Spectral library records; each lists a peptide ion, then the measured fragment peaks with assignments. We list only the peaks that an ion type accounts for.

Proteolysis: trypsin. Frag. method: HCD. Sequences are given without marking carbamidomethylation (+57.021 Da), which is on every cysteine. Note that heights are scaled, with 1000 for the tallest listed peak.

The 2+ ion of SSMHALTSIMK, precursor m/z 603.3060
(84.082, 217) <immonium K-NH3>,(86.097, 1000) <immonium L/I>,(104.053, 255) <immonium M>,(110.072, 344) <immonium H>
(129.103, 290) <y1-H2O>,(130.087, 199) <y1-NH3>,(147.076, 57) <a2>,(147.113, 276) <y1>
(175.072, 44) <b2>,(278.153, 140) <y2>,(415.177, 50) <a4>,(443.171, 57) <b4>
(450.753, 83) <y8^2>,(514.209, 67) <b5>,(763.440, 71) <y7>,(797.358, 64) <b8-H2O>
(900.491, 47) <y8>
ID confidence: firm, 99%

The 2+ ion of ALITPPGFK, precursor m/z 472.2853
(70.066, 283) <immonium P>,(74.061, 49) <immonium T>,(84.082, 81) <immonium K-NH3>,(86.097, 1000) <immonium L/I>
(120.081, 209) <immonium F>,(129.102, 84) <y1-H2O>,(130.086, 51) <y1-NH3>,(147.113, 92) <y1>
(157.134, 218) <a2>,(171.113, 49) <int(TP-CO)>,(181.097, 13) <int(TP-H2O)>,(185.129, 120) <b2>
(187.144, 176) <int(IT-CO)>,(197.128, 28) <int(IT-H2O)>,(199.108, 20) <int(TP)>,(199.181, 31) <int(LI-CO)>
(215.139, 78) <int(IT)>,(227.177, 14) <int(LI)>,(273.159, 13) <y5^2>,(448.257, 53) <y4>
(545.309, 186) <y5>,(646.357, 68) <y6>,(759.444, 29) <y7>
ID confidence: firm, 99%

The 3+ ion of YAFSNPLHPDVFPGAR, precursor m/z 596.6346
(136.076, 1000) <immonium Y>,(175.119, 139) <y1>,(183.149, 56) <int(PL-CO)>,(202.082, 62) <int(SN)>
(207.113, 541) <a2>,(211.144, 48) <int(PL)>,(213.088, 51) <int(PD)>,(226.119, 44) <int(PGA)>
(235.107, 242) <b2>,(299.136, 43) <int(SNP)>,(325.187, 33) <int(NPL)>,(348.203, 86) <int(PLH)>
(349.151, 46) <int(FSN)>,(383.204, 94) <y4-NH3>,(400.230, 120) <y4>,(412.218, 36) <int(SNPL)>
(429.729, 39) <y8^2>,(446.207, 37) <int(FSNP)>,(489.252, 75) <y9-H2O^2>,(498.256, 89) <y9^2>
(547.297, 52) <y5>,(603.325, 130) <y11^2>,(646.368, 232) <y6>,(660.345, 50) <y12^2>
(703.865, 75) <y13^2>,(761.399, 63) <y7>,(777.398, 126) <y14^2>,(812.914, 34) <y15^2>
(813.418, 66) <y15^2 isotope>,(858.447, 956) <y8>,(995.504, 202) <y9>,(1108.591, 44) <y10>
(1205.638, 73) <y11>
ID confidence: firm, 99%

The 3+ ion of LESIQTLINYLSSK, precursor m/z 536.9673
(129.102, 497) <y1-H2O>,(130.087, 294) <y1-NH3>,(136.076, 903) <immonium Y>,(147.113, 496) <y1>
(215.139, 1000) <a2>,(243.134, 999) <b2>,(312.155, 328) <b3-H2O>,(321.178, 766) <y3>
(329.184, 235) <int(SIQ)>,(330.163, 296) <b3>,(391.197, 552) <int(INY)>,(434.261, 756) <y4>
(597.322, 451) <y5>,(654.349, 459) <b6-H2O>,(711.368, 930) <y6>,(824.452, 746) <y7>
ID confidence: firm, 99%

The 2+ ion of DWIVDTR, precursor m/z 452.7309
(72.082, 328) <immonium V>,(74.061, 37) <immonium T>,(86.097, 1000) <immonium L/I>,(88.040, 53) <a1>
(112.087, 31) <immonium R-NH3>,(158.094, 40) <y1-NH3>,(159.092, 302) <immonium W>,(175.119, 174) <y1>
(185.165, 94) <int(IV-CO)>,(213.161, 43) <int(IV)>,(259.140, 49) <y2-NH3>,(274.119, 675) <a2>
(276.167, 836) <y2>,(284.103, 165) <b2-H2O>,(302.114, 318) <b2>,(391.194, 83) <y3>
(490.262, 203) <y4>,(603.346, 409) <y5>
ID confidence: firm, 99%

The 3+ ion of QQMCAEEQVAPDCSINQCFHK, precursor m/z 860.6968
(213.087, 184) <int(PD)>,(240.098, 397) <b2-NH3>,(257.124, 84) <b2>,(258.108, 135) <int(EQ)>
(357.177, 74) <int(EQV)>,(361.118, 159) <int(CAE)>,(370.149, 71) <b3-H2O>,(371.140, 152) <b3-NH3>
(373.117, 112) <int(PDC)>,(388.165, 194) <b3>,(460.149, 79) <int(PDCS)>,(491.173, 72) <int(QMCA)>
(531.175, 146) <b4-NH3>,(548.200, 92) <b4>,(591.267, 110) <y4>,(601.225, 112) <b5-H2O>
(602.208, 132) <b5-NH3>,(619.232, 144) <b5>,(694.309, 89) <y11-H2O^2>,(702.309, 71) <y5-NH3>
(703.306, 446) <y11^2>,(719.325, 81) <y5>,(730.268, 194) <b6-H2O>,(731.258, 91) <b6-NH3>
(738.826, 74) <y12^2>,(739.322, 82) <y12^2 isotope>,(748.277, 154) <b6>,(833.367, 275) <y6>
(946.469, 83) <y7>,(987.373, 258) <b8-H2O>,(988.364, 124) <b8-NH3>,(1033.483, 180) <y8>
(1086.439, 82) <b9-H2O>,(1193.518, 133) <y9>,(1308.540, 170) <y10>,(1387.584, 91) <b12>
(1388.570, 155) <y11-NH3>,(1405.600, 1000) <y11>,(1476.660, 339) <y12>
ID confidence: firm, 99%